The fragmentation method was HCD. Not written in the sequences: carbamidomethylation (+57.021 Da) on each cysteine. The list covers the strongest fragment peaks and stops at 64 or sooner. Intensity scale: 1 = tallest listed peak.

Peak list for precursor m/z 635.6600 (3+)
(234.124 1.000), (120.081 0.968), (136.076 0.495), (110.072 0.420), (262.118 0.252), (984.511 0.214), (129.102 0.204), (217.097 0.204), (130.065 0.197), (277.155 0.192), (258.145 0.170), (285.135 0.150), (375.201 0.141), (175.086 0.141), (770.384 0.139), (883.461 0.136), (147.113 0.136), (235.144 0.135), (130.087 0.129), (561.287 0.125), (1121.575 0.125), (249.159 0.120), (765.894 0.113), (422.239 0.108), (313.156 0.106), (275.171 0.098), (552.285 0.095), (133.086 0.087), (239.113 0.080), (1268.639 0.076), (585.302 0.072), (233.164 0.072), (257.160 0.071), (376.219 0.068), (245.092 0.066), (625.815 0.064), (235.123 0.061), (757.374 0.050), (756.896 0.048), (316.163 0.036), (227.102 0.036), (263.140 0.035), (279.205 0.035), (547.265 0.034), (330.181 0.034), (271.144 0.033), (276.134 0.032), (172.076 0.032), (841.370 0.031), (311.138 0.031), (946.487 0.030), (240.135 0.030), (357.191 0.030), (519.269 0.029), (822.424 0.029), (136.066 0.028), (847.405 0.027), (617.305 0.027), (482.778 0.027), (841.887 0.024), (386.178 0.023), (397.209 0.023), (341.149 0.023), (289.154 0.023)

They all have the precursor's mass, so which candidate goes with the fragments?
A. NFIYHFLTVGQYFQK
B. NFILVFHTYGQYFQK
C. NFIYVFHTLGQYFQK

Answer: C, NFIYVFHTLGQYFQK. Matching b and y ions: 10 for A, 10 for B and 14 for C.

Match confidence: 99%
What each peak is:
110.07  immonium H
120.08  immonium F
129.10  y1-H2O
130.09  y1-NH3
136.08  immonium Y
147.11  y1
234.12  a2
235.14  int YV-CO
239.11  int HT
245.09  b2-NH3
249.16  int IY-CO
257.16  y2-H2O
258.15  y2-NH3
262.12  b2
263.14  int YV
275.17  y2
276.13  int FQ
277.16  int IY
285.14  int FH
311.14  int YF
375.20  b3
422.24  y3
547.27  int YVFH
552.29  y9-H2O^2
561.29  y9^2
585.30  y4
625.82  y10-H2O^2
756.90  y12-H2O^2
757.37  y12-NH3^2
765.89  y12^2
770.38  y6
822.42  y13^2
883.46  y7
984.51  y8
1121.58  y9
1268.64  y10